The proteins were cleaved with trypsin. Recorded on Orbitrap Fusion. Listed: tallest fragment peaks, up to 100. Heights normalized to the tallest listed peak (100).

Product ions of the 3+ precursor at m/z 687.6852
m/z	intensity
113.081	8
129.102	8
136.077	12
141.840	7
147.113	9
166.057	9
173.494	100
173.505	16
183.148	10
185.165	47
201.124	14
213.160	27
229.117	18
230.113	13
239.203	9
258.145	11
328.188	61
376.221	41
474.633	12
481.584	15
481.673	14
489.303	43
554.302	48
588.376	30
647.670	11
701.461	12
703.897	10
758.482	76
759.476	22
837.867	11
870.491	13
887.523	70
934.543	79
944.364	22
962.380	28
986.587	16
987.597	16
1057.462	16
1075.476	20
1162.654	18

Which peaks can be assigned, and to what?
y1-H2O (129.102); y1 (147.113); y2-NH3 (258.145); y3 (376.221); y4 (489.303); y5 (588.376); y6 (701.461); y7 (758.482); y8-NH3 (870.491); y8 (887.523); b9-H2O (944.364); b9 (962.380); y9 (986.587); y9 M+1 (987.597); b10-H2O (1057.462); b10 (1075.476)

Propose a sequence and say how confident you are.
1. LGGTIDDC(+58.01)ELVEGLVLTQK	99%